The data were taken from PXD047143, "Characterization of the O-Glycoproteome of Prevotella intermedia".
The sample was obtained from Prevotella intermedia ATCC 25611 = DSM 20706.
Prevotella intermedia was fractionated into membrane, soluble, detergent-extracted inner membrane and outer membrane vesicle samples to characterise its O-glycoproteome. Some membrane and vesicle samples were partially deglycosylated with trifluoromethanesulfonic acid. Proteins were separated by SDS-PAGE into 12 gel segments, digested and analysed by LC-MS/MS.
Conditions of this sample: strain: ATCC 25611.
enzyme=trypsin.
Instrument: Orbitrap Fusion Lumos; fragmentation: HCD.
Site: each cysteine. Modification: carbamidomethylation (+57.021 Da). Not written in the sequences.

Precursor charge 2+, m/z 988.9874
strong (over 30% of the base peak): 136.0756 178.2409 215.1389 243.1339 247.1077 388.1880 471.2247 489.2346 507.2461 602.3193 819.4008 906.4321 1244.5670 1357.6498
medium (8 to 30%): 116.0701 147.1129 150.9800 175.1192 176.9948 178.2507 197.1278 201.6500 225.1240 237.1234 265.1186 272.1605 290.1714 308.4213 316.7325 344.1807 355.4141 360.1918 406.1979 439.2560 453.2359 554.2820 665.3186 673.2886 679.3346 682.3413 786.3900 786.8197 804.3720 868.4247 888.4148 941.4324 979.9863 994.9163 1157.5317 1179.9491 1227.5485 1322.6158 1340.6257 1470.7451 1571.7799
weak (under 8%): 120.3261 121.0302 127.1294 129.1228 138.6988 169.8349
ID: ELYTIISNHSHQTYE(me)K
Confidence: fairly high
Modifications: methylation on E15 | Molecular formula: C88H133N23O29 | Calculated mass: 1975.9640 Da | From protein: ATP-dependent Clp protease proteolytic subunit (clpP, A0A1P8JMP6) | Position in protein: 176-191 | Neutral mass: 1975.960 Da | Order not fixed by the main ion series: E1-L2, N8-H9
Assignments: 136.0756: imm Y, 147.1129: y1, 215.1389: a2, 225.1240: b2-H2O, 237.1234: internal-YT-CO, 243.1339: b2, 247.1077: internal-YT-H2O, 265.1186: internal-YT, 272.1605: y2-H2O, 290.1714: y2, 388.1880: b3-H2O, 406.1979: b3, 453.2359: y3, 489.2346: b4-H2O, 507.2461: b4, 554.2820: y4, 602.3193: b5-H2O, 665.3186: y5-NH3, 679.3346: y11^2, 682.3413: y5, 786.3900: y13^2, 819.4008: y6, 888.4148: y7-H2O, 906.4321: y7, 979.9863: precursor-H2O^2, 1157.5317: y9, 1227.5485: y10-NH3, 1244.5670: y10, 1340.6257: y11-NH3, 1357.6498: y11, 1470.7451: y12, 1571.7799: y13